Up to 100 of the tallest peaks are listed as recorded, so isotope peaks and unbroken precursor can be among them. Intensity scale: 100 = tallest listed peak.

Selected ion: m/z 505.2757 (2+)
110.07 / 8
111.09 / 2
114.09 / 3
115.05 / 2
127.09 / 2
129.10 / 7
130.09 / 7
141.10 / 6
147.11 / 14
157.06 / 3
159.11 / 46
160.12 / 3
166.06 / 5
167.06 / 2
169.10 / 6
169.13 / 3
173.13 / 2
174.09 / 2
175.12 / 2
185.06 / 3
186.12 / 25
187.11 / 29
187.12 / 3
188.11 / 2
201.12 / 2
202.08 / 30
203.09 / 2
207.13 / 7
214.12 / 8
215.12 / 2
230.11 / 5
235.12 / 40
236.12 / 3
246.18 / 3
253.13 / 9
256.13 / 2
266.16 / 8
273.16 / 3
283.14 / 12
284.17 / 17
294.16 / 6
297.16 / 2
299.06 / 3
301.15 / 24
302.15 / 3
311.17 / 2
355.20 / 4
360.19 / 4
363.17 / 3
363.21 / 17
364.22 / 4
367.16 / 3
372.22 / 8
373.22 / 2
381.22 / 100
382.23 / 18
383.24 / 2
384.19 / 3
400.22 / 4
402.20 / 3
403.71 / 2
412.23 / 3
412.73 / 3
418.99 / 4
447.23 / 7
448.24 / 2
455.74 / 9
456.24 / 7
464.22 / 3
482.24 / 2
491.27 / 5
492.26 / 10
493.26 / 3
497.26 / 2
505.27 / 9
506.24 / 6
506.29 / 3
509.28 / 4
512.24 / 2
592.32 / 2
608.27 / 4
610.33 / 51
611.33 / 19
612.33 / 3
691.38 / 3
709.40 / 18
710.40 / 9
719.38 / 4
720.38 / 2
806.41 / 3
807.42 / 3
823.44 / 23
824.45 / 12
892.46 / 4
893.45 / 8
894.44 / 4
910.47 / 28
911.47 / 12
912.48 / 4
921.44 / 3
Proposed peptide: VSNVTQPHK
How sure: very strong, 99%
Modifications: none; Chemical formula: C43H72N14O14; Calculated monoisotopic mass: 1008.5352 Da; Cleavages seen: 8 of 8; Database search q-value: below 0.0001; Protein: Uncharacterized protein (CHLRE_02g091900v5, A0A2K3E1D8); Location: 928-936; Residues the ladder does not order: none
Peak identities:
- y1, 147.11
- y2, 284.17
- y3, 381.22
- y4, 509.28
- y5, 610.33
- y6, 709.40
- y6^2+, 355.20
- y7, 823.44
- y7^2+, 412.23
- y8, 910.47
- y8^2+, 455.74
- b2, 187.11
- b3, 301.15
- b4, 400.22
- y1-H2O, 129.10
- y1-NH3, 130.09
- y2-H2O, 266.16
- y3-H2O, 363.21
- y4-H2O, 491.27
- y4-NH3, 492.26
- y5-H2O, 592.32
- y5-NH3^2+, 297.16
- y6-H2O, 691.38
- y7-NH3, 806.41
- y7-NH3^2+, 403.71
- y8-H2O, 892.46
- y8-NH3, 893.45
- y8-NH3^2+, 447.23
- b2-H2O, 169.10
- b3-H2O, 283.14
- a2, 159.11
- a3, 273.16
- a4, 372.22
- precursor^2+, 505.27
- internal VT-CO, 173.13
- internal SN-CO, 174.09
- internal NV-CO, 186.12
- internal VT, 201.12
- internal SN, 202.08
- internal PH-CO, 207.13
- internal NV, 214.12
- internal TQ, 230.11
- internal PH, 235.12
- internal SNVT, 402.20
- internal TQPH, 464.22
- immonium H, 110.07
- a2 13C, 160.12
- b2 13C, 188.11
- internal SN 13C, 203.09
- internal NV 13C, 215.12
- internal PH 13C, 236.12
- b3 13C, 302.15
- y3-H2O 13C, 364.22
- a4 13C, 373.22
- y3 13C, 382.23
- y7^2+ 13C, 412.73
- y8^2+ 13C, 456.24
- y4-NH3 13C, 493.26
- y5 13C, 611.33
- y6 13C, 710.40
- y7-NH3 13C, 807.42
- y7 13C, 824.45
- y8 13C, 911.47
- y8 13C2, 912.48

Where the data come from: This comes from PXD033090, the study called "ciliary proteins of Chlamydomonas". Sample from Chlamydomonas reinhardtii. Conditions of this sample: strain: 21gr (CC-1690, mt+); genotype: wild type; material: cilia. Digestion: trypsin. Acquisition details: instrument Q Exactive HF, fragmentation HCD.